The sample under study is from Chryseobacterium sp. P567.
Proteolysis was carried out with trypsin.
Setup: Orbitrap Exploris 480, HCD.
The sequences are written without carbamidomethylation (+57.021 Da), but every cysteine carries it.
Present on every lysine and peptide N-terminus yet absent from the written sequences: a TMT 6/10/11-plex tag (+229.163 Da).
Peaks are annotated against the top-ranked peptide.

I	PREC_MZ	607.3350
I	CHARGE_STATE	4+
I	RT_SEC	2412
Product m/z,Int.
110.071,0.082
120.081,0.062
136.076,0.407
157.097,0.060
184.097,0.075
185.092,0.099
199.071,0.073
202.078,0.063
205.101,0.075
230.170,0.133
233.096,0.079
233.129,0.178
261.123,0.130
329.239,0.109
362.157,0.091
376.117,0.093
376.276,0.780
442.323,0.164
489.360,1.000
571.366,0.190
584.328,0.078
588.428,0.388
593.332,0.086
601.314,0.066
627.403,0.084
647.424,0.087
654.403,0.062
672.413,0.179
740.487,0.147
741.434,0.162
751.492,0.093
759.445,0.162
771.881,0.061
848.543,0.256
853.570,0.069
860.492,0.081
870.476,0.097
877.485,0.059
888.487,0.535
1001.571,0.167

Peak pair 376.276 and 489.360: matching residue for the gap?
A residue mass of 113.084, that of leucine or isoleucine (L/I), matches the observed gap of 113.084.

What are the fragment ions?
376.28 = y1 +K, 489.36 = y2 +I, 588.43 = y3 +V, 751.49 = y4 +Y, 848.54 = y5 +P, 329.24 = b1 +V, 442.32 = b2 +I, 571.37 = b3 +E, 672.41 = b4 +T, 759.45 = b5 +S, 888.49 = b6 +E, 1001.57 = b7 +L, 654.40 = b4-18, 741.43 = b5-18, 870.48 = b6-18, 860.49 = a6, 205.10 = TM-28 internal, 233.10 = TM internal, 233.13 = PY-28 internal, 261.12 = PY internal, 376.12 = MED internal, 136.08 = immonium Y, 230.17 = cleaved tag

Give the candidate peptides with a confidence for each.
VIETSELTTMEDPYVIK - 99%

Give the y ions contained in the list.
y1, y2, y3, y4 and y5.

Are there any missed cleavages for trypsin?
There are none.